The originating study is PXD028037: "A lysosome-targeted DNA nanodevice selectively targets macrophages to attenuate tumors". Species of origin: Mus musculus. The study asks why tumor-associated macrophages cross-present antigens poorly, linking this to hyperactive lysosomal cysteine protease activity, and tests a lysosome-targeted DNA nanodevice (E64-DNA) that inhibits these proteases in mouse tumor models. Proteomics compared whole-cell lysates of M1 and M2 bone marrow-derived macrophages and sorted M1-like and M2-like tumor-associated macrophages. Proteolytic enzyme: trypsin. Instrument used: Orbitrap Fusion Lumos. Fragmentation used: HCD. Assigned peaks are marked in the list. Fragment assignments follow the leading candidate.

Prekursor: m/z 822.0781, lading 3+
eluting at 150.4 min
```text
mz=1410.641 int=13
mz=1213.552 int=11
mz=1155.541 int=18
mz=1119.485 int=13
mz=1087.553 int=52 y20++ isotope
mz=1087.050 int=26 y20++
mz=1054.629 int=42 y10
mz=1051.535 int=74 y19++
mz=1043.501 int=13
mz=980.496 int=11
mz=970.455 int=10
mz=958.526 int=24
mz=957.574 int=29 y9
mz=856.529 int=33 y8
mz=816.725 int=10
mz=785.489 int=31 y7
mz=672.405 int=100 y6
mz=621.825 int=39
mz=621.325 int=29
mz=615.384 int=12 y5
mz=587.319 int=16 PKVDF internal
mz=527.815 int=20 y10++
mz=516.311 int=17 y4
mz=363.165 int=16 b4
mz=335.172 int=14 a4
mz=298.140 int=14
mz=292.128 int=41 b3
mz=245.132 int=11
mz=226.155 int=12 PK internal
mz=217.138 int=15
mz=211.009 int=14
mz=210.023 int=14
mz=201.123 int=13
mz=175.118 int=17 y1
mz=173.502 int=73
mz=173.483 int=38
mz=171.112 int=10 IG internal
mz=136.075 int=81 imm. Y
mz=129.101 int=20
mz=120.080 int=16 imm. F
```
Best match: AGYAGEDC[+57.0215]PKVDFPTAIGVVLER (fairly confident)
Backbone bonds with an ion: 10 of 22
Source protein: Actin-like protein 6A (Actl6a, Q9Z2N8)
Neutral mass: 2463.212 Da